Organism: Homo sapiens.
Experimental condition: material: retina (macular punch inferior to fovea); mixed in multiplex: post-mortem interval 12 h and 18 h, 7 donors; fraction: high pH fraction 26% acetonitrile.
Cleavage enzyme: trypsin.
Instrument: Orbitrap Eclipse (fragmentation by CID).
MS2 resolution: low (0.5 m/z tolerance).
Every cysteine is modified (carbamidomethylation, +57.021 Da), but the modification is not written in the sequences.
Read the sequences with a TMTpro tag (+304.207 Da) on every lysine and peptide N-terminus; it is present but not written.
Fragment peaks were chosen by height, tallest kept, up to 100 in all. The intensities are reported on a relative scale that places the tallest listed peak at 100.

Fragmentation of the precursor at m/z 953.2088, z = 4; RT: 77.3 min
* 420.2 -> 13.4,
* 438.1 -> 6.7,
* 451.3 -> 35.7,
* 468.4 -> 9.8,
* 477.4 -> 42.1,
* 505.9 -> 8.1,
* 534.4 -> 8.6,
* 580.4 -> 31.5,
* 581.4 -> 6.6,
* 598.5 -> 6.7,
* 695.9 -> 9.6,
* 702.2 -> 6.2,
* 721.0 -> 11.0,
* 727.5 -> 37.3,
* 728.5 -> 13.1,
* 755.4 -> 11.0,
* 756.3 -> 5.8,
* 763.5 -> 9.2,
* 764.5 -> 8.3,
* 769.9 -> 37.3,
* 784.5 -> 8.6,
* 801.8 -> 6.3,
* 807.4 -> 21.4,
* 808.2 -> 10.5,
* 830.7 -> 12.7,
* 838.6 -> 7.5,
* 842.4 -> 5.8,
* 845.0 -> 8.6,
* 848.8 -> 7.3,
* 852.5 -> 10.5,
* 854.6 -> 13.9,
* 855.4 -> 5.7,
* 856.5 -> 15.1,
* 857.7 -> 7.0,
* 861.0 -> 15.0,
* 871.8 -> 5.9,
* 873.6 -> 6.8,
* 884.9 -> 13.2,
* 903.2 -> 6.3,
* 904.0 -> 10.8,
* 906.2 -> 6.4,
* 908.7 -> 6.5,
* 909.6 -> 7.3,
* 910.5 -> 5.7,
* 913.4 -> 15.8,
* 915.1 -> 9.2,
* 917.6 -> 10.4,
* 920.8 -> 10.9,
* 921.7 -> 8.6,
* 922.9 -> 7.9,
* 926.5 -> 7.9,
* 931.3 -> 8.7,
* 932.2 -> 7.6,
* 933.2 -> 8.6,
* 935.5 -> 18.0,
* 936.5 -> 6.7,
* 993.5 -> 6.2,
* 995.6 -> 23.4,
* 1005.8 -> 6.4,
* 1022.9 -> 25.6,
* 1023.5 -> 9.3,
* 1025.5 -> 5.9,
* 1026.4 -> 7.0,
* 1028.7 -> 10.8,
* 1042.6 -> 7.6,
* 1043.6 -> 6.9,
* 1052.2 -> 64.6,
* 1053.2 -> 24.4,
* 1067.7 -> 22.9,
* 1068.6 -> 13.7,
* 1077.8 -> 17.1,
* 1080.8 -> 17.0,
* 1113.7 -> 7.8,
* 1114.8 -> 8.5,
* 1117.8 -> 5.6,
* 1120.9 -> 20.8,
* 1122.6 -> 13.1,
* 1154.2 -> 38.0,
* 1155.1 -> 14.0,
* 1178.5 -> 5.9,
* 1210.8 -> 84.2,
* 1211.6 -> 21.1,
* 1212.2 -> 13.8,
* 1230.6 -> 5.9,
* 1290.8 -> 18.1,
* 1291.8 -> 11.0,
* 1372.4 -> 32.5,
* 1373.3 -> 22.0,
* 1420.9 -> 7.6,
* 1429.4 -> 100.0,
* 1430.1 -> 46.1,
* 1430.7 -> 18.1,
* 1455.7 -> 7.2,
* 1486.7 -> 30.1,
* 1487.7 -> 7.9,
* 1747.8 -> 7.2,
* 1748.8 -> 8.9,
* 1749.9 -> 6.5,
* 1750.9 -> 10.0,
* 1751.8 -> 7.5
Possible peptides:
1. VDILENQTMDNHM[+15.9949]QLGM[+15.9949]ICYNPEFEK (65%)
2. VDILENQTM[+15.9949]DNHMQLGM[+15.9949]ICYNPEFEK (30%)
Too few site-determining ions to place the modification firmly.
Species: Homo sapiens
Neutral mass: 3808.806 Da
Identified fragments (top candidate):
- 451.3: y1
- 477.4: y5²⁺
- 534.4: y6²⁺
- 580.4: y2
- 581.4: y2+i
- 695.9: y8²⁺
- 727.5: y3
- 728.5: y3+i
- 838.6: y4-H2O
- 854.6: y11²⁺
- 856.5: y4
- 857.7: y4+i
- 931.3: b13²⁺
- 935.5: y5-H2O or y20-H2O³⁺
- 995.6: b14²⁺
- 1022.9: y22³⁺
- 1052.2: b15²⁺
- 1067.7: y6
- 1068.6: y6+i
- 1080.8: b16²⁺
- 1154.2: b17²⁺
- 1210.8: b18²⁺
- 1230.6: y7
- 1290.8: b19²⁺
- 1372.4: b20²⁺
- 1429.4: b21²⁺
- 1486.7: y9-NH3
- 1487.7: y9-NH3+i